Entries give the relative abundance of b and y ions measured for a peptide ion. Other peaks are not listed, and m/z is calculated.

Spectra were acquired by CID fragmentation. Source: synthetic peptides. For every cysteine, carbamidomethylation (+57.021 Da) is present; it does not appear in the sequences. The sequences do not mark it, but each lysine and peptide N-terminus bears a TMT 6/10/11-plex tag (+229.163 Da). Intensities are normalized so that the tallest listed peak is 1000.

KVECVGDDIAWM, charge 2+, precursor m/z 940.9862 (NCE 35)
<566.333, 20> b6++
<587.428, 30> b1
<623.847, 300> b7++
<681.360, 860> b8++
<686.497, 20> b2
<737.902, 450> b9++
<773.421, 1000> b10++
<815.539, 50> b3
<866.461, 150> b11++
<975.570, 10> b4
<1074.638, 40> b5
<1131.660, 10> b6
<1246.687, 30> b7
<1361.714, 30> b8
<1474.798, 30> b9
<1545.835, 50> b10

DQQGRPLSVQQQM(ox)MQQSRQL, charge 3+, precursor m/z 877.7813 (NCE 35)
<345.197, 500> b1
<669.870, 500> b10++
<733.899, 500> b11++
<797.929, 1000> b12++
<1144.073, 1000> y19++

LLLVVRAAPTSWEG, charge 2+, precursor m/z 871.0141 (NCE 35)
<343.254, 190> b1
<391.161, 20> y3
<456.338, 180> b2
<487.738, 10> y9++
<497.852, 20> b7++
<533.371, 50> b8++
<569.422, 220> b3
<579.241, 10> y5
<581.897, 30> b9++
<632.421, 80> b10++
<668.491, 210> b4
<676.294, 400> y6
<699.891, 10> y13++
<747.331, 70> y7
<767.559, 120> b5
<768.977, 390> b12++
<818.368, 90> y8
<833.498, 1000> b13++
<923.660, 80> b6
<974.469, 90> y9
<994.697, 90> b7
<1065.735, 420> b8
<1073.537, 150> y10
<1172.606, 190> y11
<1263.835, 30> b10
<1285.690, 210> y12
<1350.867, 50> b11
<1398.774, 190> y13
<1536.946, 10> b12

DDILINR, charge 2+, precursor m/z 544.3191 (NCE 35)
<175.119, 210> y1
<289.162, 40> y2
<345.197, 180> b1
<402.246, 60> y3
<460.224, 980> b2
<515.330, 160> y4
<573.308, 230> b3
<628.414, 1000> y5
<686.392, 590> b4
<743.441, 230> y6
<799.476, 470> b5
<913.519, 370> b6

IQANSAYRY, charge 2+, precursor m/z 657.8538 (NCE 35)
<338.182, 50> y2
<343.254, 460> b1
<471.313, 390> b2
<501.246, 60> y3
<542.350, 200> b3
<567.317, 890> b8++
<572.283, 70> y4
<743.425, 290> b5
<773.358, 180> y6
<814.462, 820> b6
<844.395, 390> y7
<972.453, 1000> y8
<977.525, 470> b7

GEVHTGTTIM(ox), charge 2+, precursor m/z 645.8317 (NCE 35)
<279.137, 162> y2
<377.208, 81> b5++
<380.185, 81> y3
<388.684, 27> y7++
<405.719, 54> b6++
<416.234, 189> b2
<438.218, 54> y8++
<456.243, 243> b7++
<481.233, 54> y4
<506.767, 406> b8++
<515.303, 216> b3
<538.254, 54> y5
<563.309, 1000> b9++
<639.302, 81> y6
<652.362, 297> b4
<753.409, 216> b5
<776.361, 54> y7
<810.431, 81> b6
<875.429, 54> y8
<911.478, 189> b7
<1012.526, 135> b8
<1125.610, 54> b9

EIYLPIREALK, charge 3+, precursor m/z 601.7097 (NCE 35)
<188.642, 20> y1++
<359.213, 250> b1
<376.276, 330> y1
<472.297, 180> b2
<489.360, 290> y2
<528.342, 140> y7++
<557.845, 400> b7++
<560.397, 280> y3
<584.884, 110> y8++
<622.366, 160> b8++
<635.360, 340> b3
<657.885, 70> b9++
<666.416, 210> y9++
<689.440, 380> y4
<714.427, 190> b10++
<722.958, 1000> y10++
<748.444, 740> b4
<845.541, 30> y5
<958.625, 80> y6
<1055.677, 30> y7

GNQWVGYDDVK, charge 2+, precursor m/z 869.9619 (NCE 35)
<287.192, 20> b1
<376.276, 220> y1
<401.235, 70> b2
<475.344, 1000> y2
<529.293, 210> b3
<590.371, 540> y3
<705.398, 120> y4
<715.372, 410> b4
<814.441, 450> b5
<871.462, 20> b6
<925.483, 560> y6
<1024.551, 280> y7
<1034.526, 110> b7
<1149.553, 540> b8
<1210.631, 160> y8
<1264.580, 900> b9
<1338.689, 20> y9
<1363.648, 150> b10
<1452.732, 30> y10